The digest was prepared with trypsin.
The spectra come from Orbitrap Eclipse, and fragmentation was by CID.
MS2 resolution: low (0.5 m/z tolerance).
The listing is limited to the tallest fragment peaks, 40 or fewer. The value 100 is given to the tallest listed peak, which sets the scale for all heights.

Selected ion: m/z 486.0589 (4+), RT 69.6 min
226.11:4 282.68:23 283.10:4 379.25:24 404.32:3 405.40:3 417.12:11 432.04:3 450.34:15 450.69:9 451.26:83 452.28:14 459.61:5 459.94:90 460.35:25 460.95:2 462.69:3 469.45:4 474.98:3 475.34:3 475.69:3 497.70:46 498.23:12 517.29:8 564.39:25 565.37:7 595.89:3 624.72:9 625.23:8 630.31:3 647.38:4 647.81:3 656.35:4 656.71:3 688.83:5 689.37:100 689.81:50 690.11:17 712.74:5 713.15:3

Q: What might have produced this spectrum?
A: (tmtpro)-VILHRPDLELK(tmtpro)
Confidence in the match: high

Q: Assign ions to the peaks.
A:
  689.37 b9^2
  459.94 b9^3
  451.26 y1
  497.70 b10^3
  564.39 y2
  379.25 b7^3
  282.68 y2^2
  452.28 y1 isotope
  417.12 b8^3
  624.72 b8^2
  517.29 b2
  565.37 y2 isotope
  656.35 y8^2
  404.32 b1
  630.31 b3
  713.15 y9^2

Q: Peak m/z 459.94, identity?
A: m/z 459.94 is labelled b9^3, which refers to the first 9 residues (VILHRPDLE), charge 3+.

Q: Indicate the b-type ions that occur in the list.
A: b1, b2, b3, b7, b8, b9 and b10.